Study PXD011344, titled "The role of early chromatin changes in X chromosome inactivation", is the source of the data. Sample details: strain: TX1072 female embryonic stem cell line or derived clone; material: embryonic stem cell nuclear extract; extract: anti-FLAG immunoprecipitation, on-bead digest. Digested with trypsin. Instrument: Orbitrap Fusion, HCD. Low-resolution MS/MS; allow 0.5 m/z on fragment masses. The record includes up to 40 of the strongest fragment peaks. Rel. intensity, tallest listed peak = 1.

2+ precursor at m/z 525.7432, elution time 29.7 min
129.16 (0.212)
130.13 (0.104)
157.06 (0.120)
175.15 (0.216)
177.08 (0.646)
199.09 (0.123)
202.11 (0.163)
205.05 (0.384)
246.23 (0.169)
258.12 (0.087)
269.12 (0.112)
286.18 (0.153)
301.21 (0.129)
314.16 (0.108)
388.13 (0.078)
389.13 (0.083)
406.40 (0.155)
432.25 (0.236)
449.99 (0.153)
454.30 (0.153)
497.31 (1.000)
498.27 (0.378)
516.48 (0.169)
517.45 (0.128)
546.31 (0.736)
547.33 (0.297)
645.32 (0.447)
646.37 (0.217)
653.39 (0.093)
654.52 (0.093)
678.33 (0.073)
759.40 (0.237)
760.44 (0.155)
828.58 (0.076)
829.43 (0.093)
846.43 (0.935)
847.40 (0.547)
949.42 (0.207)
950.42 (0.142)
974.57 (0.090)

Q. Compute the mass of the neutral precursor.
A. First m/z − 1.00728, then × 2: 1049.472 Da.

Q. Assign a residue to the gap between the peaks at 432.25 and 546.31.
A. Delta = 114.06; match: asparagine (N) (residue mass 114.04).

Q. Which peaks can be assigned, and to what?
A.
175.15: y1+
246.23: y2+
432.25: y3+
546.31: y4+
645.32: y5+
759.40: y6+
846.43: y7+
949.42: y8+
205.05: b2+
157.06: y1-H2O+
828.58: y7-H2O+
829.43: y7-NH3+
388.13: b4-H2O+
389.13: b4-NH3+
177.08: a2+
547.33: y4+ iso1
646.37: y5+ iso1
847.40: y7+ iso1
950.42: y8+ iso1

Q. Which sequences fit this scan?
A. TCSNVNWAR, probability 99%

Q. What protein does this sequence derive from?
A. Zinc finger Ran-binding domain-containing protein 2 (Zranb2, Q9R020), residues 73 to 81.

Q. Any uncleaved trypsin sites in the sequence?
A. None were missed.

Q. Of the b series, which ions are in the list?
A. b2.

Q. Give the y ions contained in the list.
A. y1, y2, y3, y4, y5, y6, y7 and y8.